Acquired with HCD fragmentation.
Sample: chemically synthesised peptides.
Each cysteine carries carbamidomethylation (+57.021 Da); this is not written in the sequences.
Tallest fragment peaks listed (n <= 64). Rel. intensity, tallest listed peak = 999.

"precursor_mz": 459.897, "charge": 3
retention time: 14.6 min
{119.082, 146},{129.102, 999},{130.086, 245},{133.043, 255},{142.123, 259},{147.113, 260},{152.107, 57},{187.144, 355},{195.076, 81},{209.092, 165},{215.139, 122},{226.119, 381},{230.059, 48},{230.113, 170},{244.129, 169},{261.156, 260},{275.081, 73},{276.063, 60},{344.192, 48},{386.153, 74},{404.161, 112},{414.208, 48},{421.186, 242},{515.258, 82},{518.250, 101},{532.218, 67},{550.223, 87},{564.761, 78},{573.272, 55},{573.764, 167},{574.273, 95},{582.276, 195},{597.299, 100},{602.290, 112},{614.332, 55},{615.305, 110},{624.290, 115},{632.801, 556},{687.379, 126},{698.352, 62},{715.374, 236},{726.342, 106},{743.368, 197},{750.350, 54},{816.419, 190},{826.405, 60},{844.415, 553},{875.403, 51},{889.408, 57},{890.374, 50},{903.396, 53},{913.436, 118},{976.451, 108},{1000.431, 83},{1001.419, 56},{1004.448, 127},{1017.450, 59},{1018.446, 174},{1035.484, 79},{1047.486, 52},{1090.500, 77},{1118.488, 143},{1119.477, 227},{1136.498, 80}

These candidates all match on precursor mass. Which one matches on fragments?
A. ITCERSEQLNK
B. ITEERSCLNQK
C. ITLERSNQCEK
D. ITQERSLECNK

Final answer: D, ITQERSLECNK.

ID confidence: 0.99
Assigned peaks: y1-18 at 129.102 | y1-17 at 130.086 | immonium C(cam) at 133.043 | y1 at 147.113 | a2 at 187.144 | b2 at 215.139 | y2-17 at 244.129 | y2 at 261.156 | y3-17 at 404.161 | internal QER at 414.208 | y3 at 421.186 | internal TQER at 515.258 | y8^2+ at 518.250 | y4-18 at 532.218 | y4 at 550.223 | y9-18^2+ at 573.272 | y9-17^2+ at 573.764 | y9^2+ at 582.276 | y10-17^2+ at 624.290 | y10^2+ at 632.801 | a6 at 687.379 | b6-17 at 698.352 | b6 at 715.374 | y6 at 750.350 | y8 at 1035.484